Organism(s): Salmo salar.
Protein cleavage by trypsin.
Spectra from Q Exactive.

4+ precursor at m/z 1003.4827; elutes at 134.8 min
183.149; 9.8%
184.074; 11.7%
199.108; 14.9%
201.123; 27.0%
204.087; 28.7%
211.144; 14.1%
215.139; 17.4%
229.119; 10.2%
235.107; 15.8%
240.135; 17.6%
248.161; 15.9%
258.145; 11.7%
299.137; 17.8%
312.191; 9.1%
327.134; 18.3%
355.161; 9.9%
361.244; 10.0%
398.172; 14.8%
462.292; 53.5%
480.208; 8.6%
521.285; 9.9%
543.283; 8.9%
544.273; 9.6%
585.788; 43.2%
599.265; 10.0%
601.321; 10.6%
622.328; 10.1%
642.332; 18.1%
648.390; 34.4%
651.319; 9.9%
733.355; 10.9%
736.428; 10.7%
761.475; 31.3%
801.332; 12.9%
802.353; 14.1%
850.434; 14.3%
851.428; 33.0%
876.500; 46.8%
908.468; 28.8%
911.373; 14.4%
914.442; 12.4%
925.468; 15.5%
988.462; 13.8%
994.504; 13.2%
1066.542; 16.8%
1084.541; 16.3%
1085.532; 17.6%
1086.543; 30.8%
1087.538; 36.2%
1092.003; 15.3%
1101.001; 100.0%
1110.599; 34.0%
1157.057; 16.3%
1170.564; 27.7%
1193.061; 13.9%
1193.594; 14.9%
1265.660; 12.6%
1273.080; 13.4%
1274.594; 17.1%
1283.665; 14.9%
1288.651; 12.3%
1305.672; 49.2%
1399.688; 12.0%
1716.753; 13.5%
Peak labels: 248.161 y2 +TK; 361.244 y3 +L; 462.292 y4 +T; 648.390 y6 +SV; 761.475 y7 +L; 876.500 y8 +D; 1110.599 y10 +SF; 1399.688 y12 +C[Carbamidomethyl]E; 1716.753 y15 +DSD; 1157.057 y20^2; 802.353 b9; 988.462 b11 +SV; 1087.538 b12 +V; 1092.003 y19-17^2; 1170.564 b13-18; 1283.665 b14-18; 398.172 internal YYA; 599.265 internal PEEKD
Assignment: ASGN[Deamidated]GEATLSVVTLYYALPEEKDSDC[Carbamidomethyl]ESFDLSVTLTK (prob. 65%)